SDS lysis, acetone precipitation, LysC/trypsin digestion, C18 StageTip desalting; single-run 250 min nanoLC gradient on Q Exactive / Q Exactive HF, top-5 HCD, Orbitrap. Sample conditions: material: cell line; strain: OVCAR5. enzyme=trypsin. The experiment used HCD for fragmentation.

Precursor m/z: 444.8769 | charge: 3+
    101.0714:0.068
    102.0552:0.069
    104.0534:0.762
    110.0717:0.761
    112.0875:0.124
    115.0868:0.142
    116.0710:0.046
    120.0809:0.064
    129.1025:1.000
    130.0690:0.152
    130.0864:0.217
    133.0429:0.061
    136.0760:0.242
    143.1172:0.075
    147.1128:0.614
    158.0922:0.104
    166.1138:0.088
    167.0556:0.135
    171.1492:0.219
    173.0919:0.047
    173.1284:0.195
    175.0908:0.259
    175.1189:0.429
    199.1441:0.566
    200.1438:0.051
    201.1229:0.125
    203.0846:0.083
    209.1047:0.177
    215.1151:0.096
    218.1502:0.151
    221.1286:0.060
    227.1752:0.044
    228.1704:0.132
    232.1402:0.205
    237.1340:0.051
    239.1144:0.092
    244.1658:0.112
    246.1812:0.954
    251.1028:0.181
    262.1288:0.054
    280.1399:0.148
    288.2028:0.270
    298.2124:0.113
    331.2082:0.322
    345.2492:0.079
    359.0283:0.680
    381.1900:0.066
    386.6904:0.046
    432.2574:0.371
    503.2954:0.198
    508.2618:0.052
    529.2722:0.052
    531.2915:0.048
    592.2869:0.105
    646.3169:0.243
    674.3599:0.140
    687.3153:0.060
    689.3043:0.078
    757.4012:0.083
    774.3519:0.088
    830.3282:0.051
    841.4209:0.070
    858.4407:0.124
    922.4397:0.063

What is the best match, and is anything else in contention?
MAAHTM(+15.99)GNATVGR
Reliability: 99%
Alternative assignments: nothing close

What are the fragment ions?
104.0534 = M immonium | 110.0717 = H immonium | 112.0875 = R-NH3 immonium | 158.0922 = y1-NH3 | 175.0908 = a2 | 175.1189 = y1 | 203.0846 = b2 | 215.1151 = y2-NH3 | 232.1402 = y2 | 280.1399 = int(AAH) | 331.2082 = y3 | 381.1900 = int(AAHT) | 432.2574 = y4 | 503.2954 = y5 | 592.2869 = y12-H2O^2 | 674.3599 = y7 | 830.3282 = b8 | 858.4407 = y9-CH4SO | 922.4397 = y9

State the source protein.
Lamina-associated polypeptide 2, isoform alpha (TMPO, P42166), residues 638 to 650.